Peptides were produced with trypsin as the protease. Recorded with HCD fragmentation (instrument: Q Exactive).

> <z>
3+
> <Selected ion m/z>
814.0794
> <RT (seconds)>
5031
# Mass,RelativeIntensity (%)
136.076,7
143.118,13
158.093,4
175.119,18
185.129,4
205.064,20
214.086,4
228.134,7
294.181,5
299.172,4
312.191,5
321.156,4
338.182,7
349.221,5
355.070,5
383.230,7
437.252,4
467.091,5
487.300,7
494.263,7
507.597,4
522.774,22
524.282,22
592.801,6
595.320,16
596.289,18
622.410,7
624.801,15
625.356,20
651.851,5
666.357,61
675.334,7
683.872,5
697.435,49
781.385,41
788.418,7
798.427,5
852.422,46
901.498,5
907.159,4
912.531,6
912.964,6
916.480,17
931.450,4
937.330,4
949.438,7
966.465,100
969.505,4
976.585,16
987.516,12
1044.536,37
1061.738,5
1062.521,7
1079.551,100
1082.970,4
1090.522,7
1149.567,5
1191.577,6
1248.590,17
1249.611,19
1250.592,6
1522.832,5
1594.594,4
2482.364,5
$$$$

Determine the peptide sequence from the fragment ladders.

With a charge of 3+, the precursor at m/z 814.0794 amounts to 2439.216 Da as a neutral molecule.

y ladder from the C-terminus, baseline water + proton = 19.018:
y1 175.119: +156.101 = R
y2 338.182: +163.063 = Y
y3 437.252: +99.070 = V
y4 524.282: +87.030 = S
y5 595.320: +71.038 = A
y6 666.357: +71.037 = A
y7 781.385: +115.028 = D
y8 852.422: +71.037 = A
y9 966.465: +114.043 = N
y10 1079.551: +113.086 = L/I
Last y ion to whole peptide (MH+): 1360.67 = residues left unassigned

b ladder (N-terminus first), start = proton (1.007):
b ion 312.191: +311.184 = residues left unassigned
b ion 625.356: +313.165 = residues left unassigned
b ion 788.418: +163.062 = Y
b ion 916.480: +128.062 = Q
b ion 987.516: +71.036 = A
b ion 1044.536: +57.020 = G
b ion 1191.577: +147.041 = M(+15.99)
b ion 1248.590: +57.013 = G

Between the cleavages of b 1248.590 and y 1079.551, by the precursor mass: 113.09 = L/I

Sequence with mass gaps: {311.184}{313.165}YQAGM[+15.9949]GLLNADAASVYR. L stands for leucine or isoleucine, which have the same mass.

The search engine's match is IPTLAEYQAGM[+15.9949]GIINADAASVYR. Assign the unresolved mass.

The gap of 311.184 is IPT, calculated 311.185.
The gap of 313.165 is LAE, calculated 313.164.
Peptide mass: 2439.210 Da (calculated).

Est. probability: 0.95
Fragment assignments:
1079.551: y10
966.465: y9
666.357: y6
852.422: y8
781.385: y7
1044.536: b10
524.282: y4
625.356: b6
205.064: int(GM[+15.9949])
175.119: y1
916.480: b8
1248.590: b12
595.320: y5
987.516: b9
136.076: immonium Y
338.182: y2
1062.521: y10-NH3
949.438: y9-NH3
788.418: b7
675.334: int(PTLAEY)
383.230: int(PTLA)
228.134: int(IN)
1191.577: b11
294.181: b3-H2O
312.191: b3
158.093: y1-NH3
299.172: int(INA)
321.156: y2-NH3
437.252: y3
969.505: b9-H2O
185.129: int(LA)